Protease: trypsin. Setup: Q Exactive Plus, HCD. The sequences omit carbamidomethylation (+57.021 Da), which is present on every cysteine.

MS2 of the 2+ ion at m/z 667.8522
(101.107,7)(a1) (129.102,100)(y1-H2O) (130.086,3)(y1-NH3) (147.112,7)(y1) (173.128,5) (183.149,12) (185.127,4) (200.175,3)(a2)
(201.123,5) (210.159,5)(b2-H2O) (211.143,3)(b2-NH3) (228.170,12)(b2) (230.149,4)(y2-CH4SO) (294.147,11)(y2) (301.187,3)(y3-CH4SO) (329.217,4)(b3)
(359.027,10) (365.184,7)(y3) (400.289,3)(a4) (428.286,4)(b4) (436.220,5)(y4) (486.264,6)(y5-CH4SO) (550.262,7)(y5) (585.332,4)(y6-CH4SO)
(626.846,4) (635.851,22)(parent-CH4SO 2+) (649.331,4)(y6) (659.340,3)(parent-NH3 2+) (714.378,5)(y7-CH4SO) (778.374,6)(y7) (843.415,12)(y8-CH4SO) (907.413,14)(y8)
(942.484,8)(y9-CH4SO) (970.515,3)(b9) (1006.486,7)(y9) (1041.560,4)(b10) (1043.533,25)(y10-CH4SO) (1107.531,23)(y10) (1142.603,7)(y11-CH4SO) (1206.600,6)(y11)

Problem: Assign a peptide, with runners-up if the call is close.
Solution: KVTVEEVNAAM[Oxidation]K
Chance of being right: 99%